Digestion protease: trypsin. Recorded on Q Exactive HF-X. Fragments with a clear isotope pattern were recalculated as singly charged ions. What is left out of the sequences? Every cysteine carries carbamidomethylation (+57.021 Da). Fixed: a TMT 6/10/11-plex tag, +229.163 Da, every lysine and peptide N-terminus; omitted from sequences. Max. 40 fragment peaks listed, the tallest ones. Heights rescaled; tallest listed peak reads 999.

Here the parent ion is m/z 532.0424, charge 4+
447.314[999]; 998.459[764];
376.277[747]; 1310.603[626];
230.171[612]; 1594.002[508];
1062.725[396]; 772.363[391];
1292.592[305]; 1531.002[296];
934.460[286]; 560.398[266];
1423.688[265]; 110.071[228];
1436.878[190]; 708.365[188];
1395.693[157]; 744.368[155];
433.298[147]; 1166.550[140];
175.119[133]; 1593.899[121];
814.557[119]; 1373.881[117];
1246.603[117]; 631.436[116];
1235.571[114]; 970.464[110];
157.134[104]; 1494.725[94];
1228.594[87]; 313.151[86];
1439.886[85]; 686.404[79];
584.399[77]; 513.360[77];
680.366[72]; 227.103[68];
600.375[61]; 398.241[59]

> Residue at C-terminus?
K, that is, lysine.

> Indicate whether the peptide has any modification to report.
Yes, list oxidation on M3.

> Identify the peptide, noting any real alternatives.
#1 SNM[Oxidation]GHPEPASGLAALAK (confidence 0.99)

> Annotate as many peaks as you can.
| m/z | ion |
|---|---|
| 376.277 | y(1) +K |
| 447.314 | y(2) +A |
| 560.398 | y(3) +L |
| 631.436 | y(4) +A |
| 772.363 | b(5) |
| 998.459 | b(7) +PE |
| 1166.550 | b(9) +PA |
| 1310.603 | b(11) +SG |
| 1423.688 | b(12) +L |
| 1494.725 | b(13) +A |
| 708.365 | b(5)-CH4SO |
| 934.460 | b(7)-CH4SO |
| 1235.571 | b(10)-H2O |
| 1246.603 | b(11)-CH4SO |
| 1292.592 | b(11)-H2O |
| 744.368 | a(5) |
| 970.464 | a(7) |
| 1395.693 | a(12) |
| 227.103 | internal-PE |
| 313.151 | internal-PASG |
| 110.071 | H immonium |
| 230.171 | whole tag |

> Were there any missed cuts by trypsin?
None present.

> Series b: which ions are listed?
b5, b7, b9, b11, b12 and b13.